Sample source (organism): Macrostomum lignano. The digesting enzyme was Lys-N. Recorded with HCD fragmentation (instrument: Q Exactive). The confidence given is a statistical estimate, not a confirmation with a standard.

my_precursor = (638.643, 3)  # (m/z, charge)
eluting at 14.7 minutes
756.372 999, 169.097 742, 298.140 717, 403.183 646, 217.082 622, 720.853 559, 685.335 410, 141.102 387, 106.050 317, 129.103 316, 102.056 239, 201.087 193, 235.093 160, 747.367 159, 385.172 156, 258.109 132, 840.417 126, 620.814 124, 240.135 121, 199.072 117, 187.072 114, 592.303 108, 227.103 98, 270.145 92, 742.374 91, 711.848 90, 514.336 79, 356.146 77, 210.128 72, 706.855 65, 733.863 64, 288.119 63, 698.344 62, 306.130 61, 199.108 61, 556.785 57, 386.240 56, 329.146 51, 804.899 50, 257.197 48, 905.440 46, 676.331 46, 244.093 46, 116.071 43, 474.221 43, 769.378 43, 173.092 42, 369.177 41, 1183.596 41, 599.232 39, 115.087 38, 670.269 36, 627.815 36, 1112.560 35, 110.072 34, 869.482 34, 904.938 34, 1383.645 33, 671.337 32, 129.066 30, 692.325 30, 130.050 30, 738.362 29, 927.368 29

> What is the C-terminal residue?
Residue: serine (S).

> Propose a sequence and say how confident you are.
KKEKPEEGGEAGEAAPAES
Chance of being right: 99%

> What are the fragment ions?
102.056 = imm E, 106.050 = y1, 129.066 = internal AG, 129.103 = b2^2, 141.102 = internal AP-28, 169.097 = internal AP, 173.092 = internal EA-28, 187.072 = internal EG, 199.108 = internal PE-28, 201.087 = internal EA, 217.082 = y2-18, 227.103 = internal PE, 235.093 = y2, 240.135 = internal AAP, 244.093 = internal EGG, 257.197 = b2, 258.109 = internal GEA, 288.119 = y3-18, 298.140 = internal PAE, 306.130 = y3, 329.146 = internal AGEA, 356.146 = internal PEE, 369.177 = internal EAAP, 385.172 = y4-18, 386.240 = b3, 403.183 = y4, 474.221 = y5, 514.336 = b4, 556.785 = b10^2, 592.303 = b11^2, 599.232 = internal PEEGGE, 620.814 = b12^2, 676.331 = b13-18^2, 685.335 = b13^2, 711.848 = b14-18^2, 720.853 = b14^2, 747.367 = b15-18^2, 756.372 = b15^2, 804.899 = b16^2, 840.417 = b17^2, 869.482 = b7, 904.938 = b18^2, 905.440 = b18^2 iso1, 1112.560 = b10, 1183.596 = b11

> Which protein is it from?
Troponin I (A0A1I8G0Y2), residues 394 to 412; it is shared, with other genes numbering 4.

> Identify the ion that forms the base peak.
Peak m/z 756.372 -> b15^2: the first 15 residues (KKEKPEEGGEAGEAA), charge 2+.